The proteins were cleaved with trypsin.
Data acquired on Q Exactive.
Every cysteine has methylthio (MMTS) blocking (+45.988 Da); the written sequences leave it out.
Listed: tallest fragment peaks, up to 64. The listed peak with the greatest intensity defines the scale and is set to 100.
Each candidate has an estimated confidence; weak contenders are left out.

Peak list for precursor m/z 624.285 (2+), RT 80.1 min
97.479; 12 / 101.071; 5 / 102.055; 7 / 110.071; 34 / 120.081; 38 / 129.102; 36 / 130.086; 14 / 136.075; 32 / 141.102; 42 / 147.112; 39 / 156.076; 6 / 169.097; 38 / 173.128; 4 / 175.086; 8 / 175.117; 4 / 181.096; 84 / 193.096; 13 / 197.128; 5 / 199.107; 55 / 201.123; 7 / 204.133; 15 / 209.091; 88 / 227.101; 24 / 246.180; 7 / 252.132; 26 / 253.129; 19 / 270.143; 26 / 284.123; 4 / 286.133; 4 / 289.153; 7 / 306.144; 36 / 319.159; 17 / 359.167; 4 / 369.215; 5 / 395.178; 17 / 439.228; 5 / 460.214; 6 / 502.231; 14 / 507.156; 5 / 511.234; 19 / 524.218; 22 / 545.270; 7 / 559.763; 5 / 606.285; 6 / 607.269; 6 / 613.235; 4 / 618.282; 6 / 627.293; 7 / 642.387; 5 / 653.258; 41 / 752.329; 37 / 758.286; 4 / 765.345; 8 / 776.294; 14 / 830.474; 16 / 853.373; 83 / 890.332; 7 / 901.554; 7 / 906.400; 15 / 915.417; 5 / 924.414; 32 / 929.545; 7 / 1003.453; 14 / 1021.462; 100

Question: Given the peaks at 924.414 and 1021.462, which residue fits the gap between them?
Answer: The peaks are 97.048 apart, matching proline (P) with residue mass 97.053.

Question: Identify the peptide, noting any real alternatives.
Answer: EPPATVEECVK
Chance of being right: 0.99

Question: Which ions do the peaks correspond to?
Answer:
102.055  a1
129.102  y1-H2O
130.086  y1-NH3
141.102  internal-PA-CO
147.112  y1
169.097  internal-PA
173.128  internal-TV-CO
199.107  a2
201.123  internal-TV
209.091  b2-H2O
227.101  b2
246.180  y2
252.132  internal-PAT-H2O
270.143  internal-PAT
306.144  b3-H2O
369.215  internal-PATV
395.178  y3
502.231  y9-H2O^2+
507.156  internal-VEEC
511.234  y9^2+
524.218  y4
559.763  y10^2+
627.293  internal-PATVEE
653.258  y5
752.329  y6
853.373  y7
906.400  y8-H2O
924.414  y8
1003.453  y9-H2O
1021.462  y9

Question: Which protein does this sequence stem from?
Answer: Proteasome subunit alpha type-4 (PRE6, P40303), residues 183 to 193.

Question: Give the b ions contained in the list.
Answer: b2.

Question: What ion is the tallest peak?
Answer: mz=1021.462; ion=y9; description=the last 9 residues (PATVEECVK), charge 1+

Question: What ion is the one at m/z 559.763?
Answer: The ion y10^2+ accounts for m/z 559.763: the last 10 residues (PPATVEECVK), charge 2+.